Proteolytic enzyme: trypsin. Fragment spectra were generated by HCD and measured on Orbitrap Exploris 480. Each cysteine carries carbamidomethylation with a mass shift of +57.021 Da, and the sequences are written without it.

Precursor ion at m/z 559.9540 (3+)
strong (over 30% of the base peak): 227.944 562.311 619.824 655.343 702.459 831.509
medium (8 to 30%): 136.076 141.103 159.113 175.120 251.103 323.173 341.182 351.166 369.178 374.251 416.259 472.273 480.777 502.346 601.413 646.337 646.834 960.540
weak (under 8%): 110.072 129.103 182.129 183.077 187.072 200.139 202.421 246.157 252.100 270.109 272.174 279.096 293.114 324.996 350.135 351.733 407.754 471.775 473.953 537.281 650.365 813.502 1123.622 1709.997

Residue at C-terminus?
R (arginine).

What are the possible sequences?
[Gln->pyro-Glu]-QASVADYEETVKKAR [0.99]

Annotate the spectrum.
{"175.120": "y1", "246.157": "y2", "374.251": "y3", "502.346": "y4", "601.413": "y5", "702.459": "y6", "351.733": "y6^2", "831.509": "y7", "416.259": "y7^2", "960.540": "y8", "480.777": "y8^2", "1123.622": "y9", "562.311": "y9^2", "619.824": "y10^2", "655.343": "y11^2", "183.077": "b2", "270.109": "b3", "369.178": "b4", "813.502": "y7-18", "471.775": "y8-18^2", "472.273": "y8-17^2", "646.337": "y11-18^2", "646.834": "y11-17^2", "252.100": "b3-18", "351.166": "b4-18", "341.182": "a4", "187.072": "AD internal", "200.139": "KA internal", "251.103": "DY-28 internal", "279.096": "DY internal", "293.114": "YE internal", "350.135": "ADY internal", "136.076": "imm. Y"}